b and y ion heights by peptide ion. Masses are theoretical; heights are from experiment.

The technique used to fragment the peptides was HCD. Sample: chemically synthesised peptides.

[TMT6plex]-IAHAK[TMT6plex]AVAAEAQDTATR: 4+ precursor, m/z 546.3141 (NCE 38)
{175.119, 8%}(y1) {276.179, 25%}(b3++) {311.697, 10%}(b4++) {327.220, 60%}(b5+++) {343.254, 5%}(b1) {347.204, 10%}(y3) {350.899, 100%}(b6+++) {383.922, 36%}(b7+++) {407.601, 42%}(b8+++) {414.291, 16%}(b2)
{431.280, 20%}(b9+++) {448.251, 34%}(y4) {474.294, 18%}(b10+++) {490.326, 11%}(b5++) {497.973, 6%}(b11+++) {525.845, 23%}(b6++) {540.659, 1%}(b12+++) {551.350, 5%}(b3) {563.278, 37%}(y5) {575.379, 26%}(b7++)
{610.898, 32%}(b8++) {622.387, 1%}(b4) {646.416, 21%}(b9++) {691.337, 19%}(y6) {710.937, 27%}(b10++) {746.456, 7%}(b11++) {762.374, 17%}(y7) {816.449, 1%}(y14++) {891.417, 6%}(y8) {962.454, 4%}(y9)
{1033.491, 5%}(y10)

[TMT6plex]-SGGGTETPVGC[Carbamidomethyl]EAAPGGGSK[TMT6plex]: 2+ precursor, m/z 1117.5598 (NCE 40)
{317.202, 13%}(b1) {374.224, 7%}(b2) {376.276, 16%}(y1) {431.245, 7%}(b3) {463.308, 9%}(y2) {488.267, 8%}(b4) {520.329, 10%}(y3) {577.351, 9%}(y4) {589.314, 11%}(b5) {634.372, 8%}(y5)
{718.357, 40%}(b6) {731.425, 100%}(y6) {802.462, 18%}(y7) {819.405, 33%}(b7) {873.499, 8%}(y8) {1002.542, 2%}(y9) {1015.526, 8%}(b9) {1072.547, 4%}(b10) {1162.572, 2%}(y10) {1219.594, 5%}(y11)
{1232.578, 3%}(b11) {1361.620, 6%}(b12) {1432.658, 6%}(b13) {1503.695, 2%}(b14)

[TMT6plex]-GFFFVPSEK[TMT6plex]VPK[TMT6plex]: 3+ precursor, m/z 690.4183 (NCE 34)
{287.192, 14%}(b1) {376.276, 17%}(y1) {434.260, 24%}(b2) {465.331, 16%}(y4++) {473.328, 100%}(y2) {529.852, 6%}(y5++) {572.397, 12%}(y3) {581.328, 38%}(b3) {621.895, 61%}(y7++) {728.397, 67%}(b4)
{744.963, 6%}(y9++) {749.429, 30%}(b9++) {798.963, 20%}(b10++) {818.497, 6%}(y10++) {827.465, 54%}(b5) {892.032, 3%}(y11++) {929.655, 4%}(y4) {1011.550, 2%}(b7) {1058.697, 2%}(y5) {1140.593, 7%}(b8)
{1145.729, 4%}(y6) {1242.782, 29%}(y7) {1488.919, 2%}(y9) {1497.851, 1%}(b9) {1596.919, 1%}(b10)

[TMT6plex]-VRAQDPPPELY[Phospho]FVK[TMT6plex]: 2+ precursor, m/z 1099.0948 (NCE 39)
{329.239, 2%}(b1) {376.276, 14%}(y1) {475.344, 3%}(y2) {485.340, 3%}(b2) {556.377, 2%}(b3) {622.413, 4%}(y3) {684.435, 3%}(b4) {799.462, 100%}(b5) {865.442, 2%}(y4) {978.526, 2%}(y5)
{1204.622, 4%}(y7) {1301.674, 3%}(y8) {1398.727, 8%}(y9)

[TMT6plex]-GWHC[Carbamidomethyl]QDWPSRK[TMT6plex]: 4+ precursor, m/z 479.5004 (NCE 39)
{287.192, 17%}(b1) {305.669, 16%}(b3++) {358.734, 19%}(y4++) {376.276, 17%}(y1) {385.684, 9%}(b4++) {449.713, 7%}(b5++) {451.774, 100%}(y5++) {473.271, 26%}(b2) {481.577, 4%}(y9+++) {507.227, 29%}(b6++)
{509.288, 15%}(y6++) {573.317, 25%}(y7++) {610.330, 26%}(b3) {653.332, 50%}(y8++) {721.862, 4%}(y9++)

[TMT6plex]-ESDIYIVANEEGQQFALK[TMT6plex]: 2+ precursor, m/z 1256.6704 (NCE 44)
{359.213, 12%}(b1) {376.276, 19%}(y1) {446.245, 7%}(b2) {489.360, 8%}(y2) {560.397, 7%}(y3) {561.272, 100%}(b3) {674.356, 33%}(b4) {707.465, 5%}(y4) {835.524, 2%}(y5) {837.419, 38%}(b5)
{950.503, 15%}(b6) {1020.604, 2%}(y7) {1049.572, 6%}(b7) {1120.609, 2%}(b8)

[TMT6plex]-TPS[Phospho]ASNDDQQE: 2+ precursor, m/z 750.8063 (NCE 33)
{148.060, 13%}(y1) {276.119, 56%}(y2) {331.218, 100%}(b1) {404.178, 4%}(y3) {595.269, 5%}(b3) {666.306, 11%}(b4) {753.338, 9%}(b5) {867.381, 20%}(b6) {982.408, 28%}(b7) {1097.435, 29%}(b8)
{1225.494, 15%}(b9)